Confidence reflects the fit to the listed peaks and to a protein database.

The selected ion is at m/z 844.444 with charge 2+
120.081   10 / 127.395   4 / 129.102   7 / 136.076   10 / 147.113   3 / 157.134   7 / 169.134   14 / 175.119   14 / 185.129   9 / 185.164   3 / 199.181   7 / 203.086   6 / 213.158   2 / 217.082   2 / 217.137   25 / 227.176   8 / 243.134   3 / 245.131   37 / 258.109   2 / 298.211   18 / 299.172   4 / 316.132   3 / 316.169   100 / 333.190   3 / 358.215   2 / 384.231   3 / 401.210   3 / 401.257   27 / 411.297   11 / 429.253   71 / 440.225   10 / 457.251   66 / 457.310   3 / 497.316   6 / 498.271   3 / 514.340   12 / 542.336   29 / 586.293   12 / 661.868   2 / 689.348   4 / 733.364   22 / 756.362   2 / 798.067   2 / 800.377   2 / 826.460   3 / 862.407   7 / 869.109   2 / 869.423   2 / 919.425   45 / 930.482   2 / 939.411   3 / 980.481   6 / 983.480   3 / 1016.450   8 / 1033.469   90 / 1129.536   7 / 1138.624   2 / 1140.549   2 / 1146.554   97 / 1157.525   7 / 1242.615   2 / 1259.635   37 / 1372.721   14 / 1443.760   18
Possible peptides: {"IMALIINGEFEPGQR": 0.99}
Mods: none | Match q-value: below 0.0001 | Protein: Transcriptional regulator, GntR family (Pden_4995, A1BC11) | Order not fixed by the main ion series: I1-M2, P12-Q14
Annotation:
| m/z | ion |
|---|---|
| 120.08 | imm. F |
| 157.13 | internal-AL-CO |
| 175.12 | y1 |
| 185.13 | internal-AL |
| 199.18 | internal-LI-CO |
| 203.09 | internal-MA |
| 217.14 | a2 |
| 227.18 | internal-LI |
| 245.13 | b2 |
| 298.21 | internal-ALI |
| 316.17 | b3 |
| 401.26 | a4 |
| 411.30 | internal-ALII |
| 429.25 | b4 |
| 440.23 | y4-NH3 |
| 457.25 | y4 |
| 514.34 | a5 |
| 542.34 | b5 |
| 586.29 | y5 |
| 733.36 | y6 |
| 862.41 | y7 |
| 919.43 | y8 |
| 1016.45 | y9-NH3 |
| 1033.47 | y9 |
| 1129.54 | y10-NH3 |
| 1146.55 | y10 |
| 1242.62 | y11-NH3 |
| 1259.64 | y11 |
| 1372.72 | y12 |
| 1443.76 | y13 |

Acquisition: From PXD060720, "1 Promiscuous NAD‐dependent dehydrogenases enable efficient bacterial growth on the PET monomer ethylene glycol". The origin of the sample is Paracoccus denitrificans SD1. The proteins were cleaved with trypsin. Acquisition: HCD on Orbitrap Exploris 480.